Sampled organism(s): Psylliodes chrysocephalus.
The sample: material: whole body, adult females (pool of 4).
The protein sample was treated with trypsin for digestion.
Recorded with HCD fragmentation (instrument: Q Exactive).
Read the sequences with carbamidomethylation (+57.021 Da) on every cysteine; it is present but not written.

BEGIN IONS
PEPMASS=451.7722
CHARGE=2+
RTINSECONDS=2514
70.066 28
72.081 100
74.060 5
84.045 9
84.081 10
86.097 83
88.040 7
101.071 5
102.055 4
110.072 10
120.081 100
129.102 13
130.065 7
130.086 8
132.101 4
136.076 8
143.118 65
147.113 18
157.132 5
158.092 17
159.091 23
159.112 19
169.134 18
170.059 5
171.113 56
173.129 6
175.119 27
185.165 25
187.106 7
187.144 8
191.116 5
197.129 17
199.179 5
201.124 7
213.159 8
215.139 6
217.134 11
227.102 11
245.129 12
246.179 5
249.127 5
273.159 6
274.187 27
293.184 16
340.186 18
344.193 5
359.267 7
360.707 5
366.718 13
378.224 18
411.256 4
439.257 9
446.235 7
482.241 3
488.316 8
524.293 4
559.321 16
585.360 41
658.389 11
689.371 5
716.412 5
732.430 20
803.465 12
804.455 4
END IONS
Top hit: VAFPELVK (0.99)
PTMs: none
From protein: GDP-mannose 4,6-dehydratase (PSYICH_LOCUS6972, A0A9P0GD18)
Residues whose order the peaks leave open: P4-E5
Interpreted peaks: imm P at 70.066, imm V at 72.081, imm E-H2O at 84.045, imm K-NH3 at 84.081, imm L/I at 86.097, imm E at 102.055, imm F at 120.081, y1-H2O at 129.102, y1-NH3 at 130.086, a2 at 143.118, y1 at 147.113, b2 at 171.113, internal LV-CO at 185.165, internal LV at 213.159, internal FP-CO at 217.134, internal PE at 227.102, internal FP at 245.129, y2 at 246.179, y5^2 at 293.184, internal PEL at 340.186, y3 at 359.267, y6^2 at 366.718, internal PELV at 439.257, y5 at 585.360, y6 at 732.430, y7 at 803.465